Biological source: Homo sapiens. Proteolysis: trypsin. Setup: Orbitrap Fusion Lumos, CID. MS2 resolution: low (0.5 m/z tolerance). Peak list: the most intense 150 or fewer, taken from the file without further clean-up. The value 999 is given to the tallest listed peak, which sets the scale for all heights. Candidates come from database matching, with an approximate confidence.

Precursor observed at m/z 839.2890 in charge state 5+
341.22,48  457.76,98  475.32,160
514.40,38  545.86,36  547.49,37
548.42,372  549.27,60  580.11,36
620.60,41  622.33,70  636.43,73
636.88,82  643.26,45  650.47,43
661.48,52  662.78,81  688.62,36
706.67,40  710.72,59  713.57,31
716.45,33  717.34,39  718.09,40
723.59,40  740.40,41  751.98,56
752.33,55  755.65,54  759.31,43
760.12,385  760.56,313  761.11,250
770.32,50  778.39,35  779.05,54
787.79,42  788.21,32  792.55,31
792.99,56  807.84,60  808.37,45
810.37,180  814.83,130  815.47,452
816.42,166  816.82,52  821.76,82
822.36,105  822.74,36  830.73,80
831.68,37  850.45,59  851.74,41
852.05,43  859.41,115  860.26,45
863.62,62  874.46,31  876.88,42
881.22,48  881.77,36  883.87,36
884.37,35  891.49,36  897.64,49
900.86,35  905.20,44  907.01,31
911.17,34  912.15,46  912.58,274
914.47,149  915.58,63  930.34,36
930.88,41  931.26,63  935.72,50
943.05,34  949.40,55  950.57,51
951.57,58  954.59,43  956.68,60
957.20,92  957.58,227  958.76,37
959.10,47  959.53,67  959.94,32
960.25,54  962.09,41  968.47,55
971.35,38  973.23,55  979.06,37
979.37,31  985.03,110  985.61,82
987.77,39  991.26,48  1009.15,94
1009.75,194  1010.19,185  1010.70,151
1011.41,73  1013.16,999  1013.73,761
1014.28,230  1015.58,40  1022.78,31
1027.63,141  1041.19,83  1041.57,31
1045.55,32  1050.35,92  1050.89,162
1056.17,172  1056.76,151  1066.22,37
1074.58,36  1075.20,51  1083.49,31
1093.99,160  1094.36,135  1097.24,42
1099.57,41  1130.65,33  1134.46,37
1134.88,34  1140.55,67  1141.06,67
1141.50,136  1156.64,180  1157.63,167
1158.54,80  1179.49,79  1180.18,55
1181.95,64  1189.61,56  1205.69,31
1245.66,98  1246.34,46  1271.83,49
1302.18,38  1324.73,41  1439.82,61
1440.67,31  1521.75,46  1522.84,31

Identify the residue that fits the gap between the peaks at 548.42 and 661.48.
The gap equals 113.06 and corresponds to leucine or isoleucine (L/I), which has a residue mass of 113.08.

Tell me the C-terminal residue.
Lysine (K).

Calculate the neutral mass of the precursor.
It comes to 4191.409 Da, via (m/z − 1.00728) × 5.

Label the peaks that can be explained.
548.42: y2; 661.48: y3; 760.56: y4; 956.68: y6; 1013.16: y20+++; 1056.17: y21+++; 1093.99: y22+++; 475.32: b2; 815.47: b6; 914.47: b7; 457.76: b7++; 1027.63: b8; 1156.64: b9; 957.20: b13++; 549.27: y2 isotope; 816.42: b6 isotope; 915.58: b7 isotope

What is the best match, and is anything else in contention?
(tmtpro)-GLPAGDVLEPVQK(tmtpro)PHEGPGEMGK(tmtpro)PVVIPK(tmtpro)
Estimated confidence: secure, 99%